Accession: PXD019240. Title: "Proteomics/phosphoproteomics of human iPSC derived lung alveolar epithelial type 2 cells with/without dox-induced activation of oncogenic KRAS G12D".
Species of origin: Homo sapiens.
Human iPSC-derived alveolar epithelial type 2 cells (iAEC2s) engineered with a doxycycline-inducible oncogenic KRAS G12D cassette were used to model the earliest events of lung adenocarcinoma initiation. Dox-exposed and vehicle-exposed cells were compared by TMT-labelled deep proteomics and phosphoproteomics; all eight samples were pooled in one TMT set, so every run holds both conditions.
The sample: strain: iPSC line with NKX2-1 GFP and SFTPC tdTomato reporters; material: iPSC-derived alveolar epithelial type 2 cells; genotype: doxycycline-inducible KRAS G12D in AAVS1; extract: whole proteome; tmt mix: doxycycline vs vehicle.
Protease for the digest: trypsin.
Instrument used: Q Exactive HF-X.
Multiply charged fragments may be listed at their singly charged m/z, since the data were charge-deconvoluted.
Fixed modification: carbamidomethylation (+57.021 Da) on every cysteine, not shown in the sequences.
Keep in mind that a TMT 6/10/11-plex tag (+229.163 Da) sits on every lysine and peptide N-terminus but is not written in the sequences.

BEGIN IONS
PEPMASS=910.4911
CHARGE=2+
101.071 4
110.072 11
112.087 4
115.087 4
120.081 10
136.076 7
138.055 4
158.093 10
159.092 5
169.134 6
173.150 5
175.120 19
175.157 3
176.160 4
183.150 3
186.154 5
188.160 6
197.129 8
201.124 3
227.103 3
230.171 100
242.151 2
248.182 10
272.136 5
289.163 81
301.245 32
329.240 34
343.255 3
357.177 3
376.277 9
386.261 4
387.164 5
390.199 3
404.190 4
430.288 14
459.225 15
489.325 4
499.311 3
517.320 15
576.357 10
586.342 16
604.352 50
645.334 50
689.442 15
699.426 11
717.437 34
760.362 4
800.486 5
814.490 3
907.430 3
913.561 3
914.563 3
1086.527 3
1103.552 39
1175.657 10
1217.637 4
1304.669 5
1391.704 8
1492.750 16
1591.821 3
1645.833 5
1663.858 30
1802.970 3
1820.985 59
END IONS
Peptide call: VTSSIPVFDLQDGGR (confident)
Mods: only the fixed ones
Calculated mass: 1818.9679 Da
Explained intensity: 74%
Bond coverage: 12 of 14
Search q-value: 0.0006
Protein match: Pogo transposable element with ZNF domain (POGZ, Q7Z3K3)
Neutral mass: 1818.968 Da
Residues whose order the peaks leave open: L10-Q11
Interpreted peaks: 230.171 is whole tag | 289.163 is y3+ | 604.352 is b4+ | 645.334 is y6+ | 1103.552 is y10+ | 717.437 is b5+ | 329.240 is b1+ | 301.245 is a1+ | 175.120 is y1+ | 586.342 is b4-H2O+ | 459.225 is PVFD internal | 517.320 is b3+ | 689.442 is a5+ | 430.288 is b2+ | 699.426 is b5-H2O+ | 120.081 is immonium F | 576.357 is a4+ | 158.093 is y1-NH3+ | 1175.657 is b9+ | 197.129 is PV internal | 169.134 is PV-CO internal | 387.164 is y4-NH3+ | 272.136 is y3-NH3+ | 404.190 is y4+ | 101.071 is immonium Q | 112.087 is immonium R-NH3 | 760.362 is y7+ | 489.325 is a3+ | 907.430 is y8+ | 1086.527 is y10-NH3+ | 814.490 is b6+ | 499.311 is b3-H2O+ | 914.563 is b7+ isotope | 357.177 is DLQ internal | 201.124 is SI internal | 913.561 is b7+ | 242.151 is LQ internal